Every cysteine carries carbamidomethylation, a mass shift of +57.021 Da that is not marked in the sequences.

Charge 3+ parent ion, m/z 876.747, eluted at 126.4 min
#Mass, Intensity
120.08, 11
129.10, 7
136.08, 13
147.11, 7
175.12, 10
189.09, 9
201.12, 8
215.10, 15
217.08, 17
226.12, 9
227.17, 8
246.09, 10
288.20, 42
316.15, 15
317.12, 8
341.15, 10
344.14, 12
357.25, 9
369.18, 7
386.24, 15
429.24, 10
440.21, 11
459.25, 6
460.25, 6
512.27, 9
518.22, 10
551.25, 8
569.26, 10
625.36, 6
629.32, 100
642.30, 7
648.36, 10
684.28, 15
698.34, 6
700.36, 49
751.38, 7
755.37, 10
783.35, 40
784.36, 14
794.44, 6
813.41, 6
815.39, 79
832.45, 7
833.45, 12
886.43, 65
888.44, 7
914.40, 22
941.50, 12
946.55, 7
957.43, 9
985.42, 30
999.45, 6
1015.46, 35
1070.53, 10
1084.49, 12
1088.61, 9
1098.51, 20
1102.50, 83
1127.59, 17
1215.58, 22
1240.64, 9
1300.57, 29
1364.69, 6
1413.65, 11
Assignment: VDEPQDVMALSDLLSEADAPEDLR, 99%
Backbone bonds with an ion: 18 of 23
Measured neutral mass: 2627.219 Da
Residues whose order the peaks leave open: V1-D2, P4-Q5, S11-D12, P20-D22
Labelled peaks: 175.12 = y1; 189.09 = internal SE-28; 201.12 = internal LS; 215.10 = b2; 217.08 = internal SE; 227.17 = internal LL; 288.20 = y2; 316.15 = a3; 341.15 = internal PQD; 344.14 = b3; 440.21 = internal PQDV; 551.25 = b5-18; 569.26 = b5; 629.32 = y5; 684.28 = b6; 700.36 = y6; 783.35 = b7; 813.41 = y15-18^2; 815.39 = y7; 886.43 = y8; 914.40 = b8; 957.43 = a9; 985.42 = b9; 1015.46 = y9; 1084.49 = y10-18; 1098.51 = b10; 1102.50 = y10; 1215.58 = y11; 1300.57 = b12; 1413.65 = b13

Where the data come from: Cleavage enzyme: trypsin. Setup: Orbitrap Exploris 480, HCD.